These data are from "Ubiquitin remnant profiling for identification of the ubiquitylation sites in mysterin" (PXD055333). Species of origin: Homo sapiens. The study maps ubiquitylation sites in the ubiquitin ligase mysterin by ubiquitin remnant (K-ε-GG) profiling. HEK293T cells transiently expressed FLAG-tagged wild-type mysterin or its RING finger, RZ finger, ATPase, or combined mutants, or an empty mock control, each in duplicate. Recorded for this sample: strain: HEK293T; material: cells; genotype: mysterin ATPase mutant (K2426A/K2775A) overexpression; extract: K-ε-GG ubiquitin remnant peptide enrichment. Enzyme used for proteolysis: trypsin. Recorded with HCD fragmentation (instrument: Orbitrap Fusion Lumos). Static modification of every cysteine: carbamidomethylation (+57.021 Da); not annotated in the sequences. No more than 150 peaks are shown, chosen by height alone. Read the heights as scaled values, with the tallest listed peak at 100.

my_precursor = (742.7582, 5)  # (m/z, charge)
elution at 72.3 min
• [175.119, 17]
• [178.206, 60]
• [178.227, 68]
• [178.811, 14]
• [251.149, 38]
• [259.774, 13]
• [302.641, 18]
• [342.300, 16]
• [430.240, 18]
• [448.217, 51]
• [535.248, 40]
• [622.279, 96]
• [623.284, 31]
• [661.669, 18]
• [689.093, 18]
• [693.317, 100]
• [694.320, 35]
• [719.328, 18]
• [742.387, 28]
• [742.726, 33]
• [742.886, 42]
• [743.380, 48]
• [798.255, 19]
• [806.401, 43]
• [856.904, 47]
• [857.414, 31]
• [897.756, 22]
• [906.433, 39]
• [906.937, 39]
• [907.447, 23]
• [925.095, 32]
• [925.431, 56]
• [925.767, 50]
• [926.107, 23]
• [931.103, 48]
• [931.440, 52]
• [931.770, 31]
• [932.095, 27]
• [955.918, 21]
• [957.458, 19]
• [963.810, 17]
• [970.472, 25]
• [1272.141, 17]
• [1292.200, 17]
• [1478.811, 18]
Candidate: LHSFESHK[+114.0429]DEIFQVQWSPHNETILASSGTDR (fairly high, 90%)
Mods: a diglycine remnant of ubiquitin on K8
Molecular formula: C162H241N47O54
Error: -0.3 ppm
Intensity explained: 49%
Cleavages seen: 11 of 30
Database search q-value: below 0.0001
Source protein: Histone-binding protein RBBP4 (RBBP4, Q09028)
Protein positions: 310-340
Order not fixed by the main ion series: L1-H2, S3-Q13, W16-T22, G28-D30
Matched peaks:
175.119 → y1
251.149 → b2
302.641 → y6-H2O++
448.217 → y4
535.248 → y5
622.279 → y6
623.284 → y6 isotope
693.317 → y7
694.320 → y7 isotope
806.401 → y8
856.904 → b13++
906.433 → b14++
906.937 → b14++ isotope
931.103 → b22+++
931.440 → b22+++ isotope
931.770 → b22+++ 2nd isotope
970.472 → b15++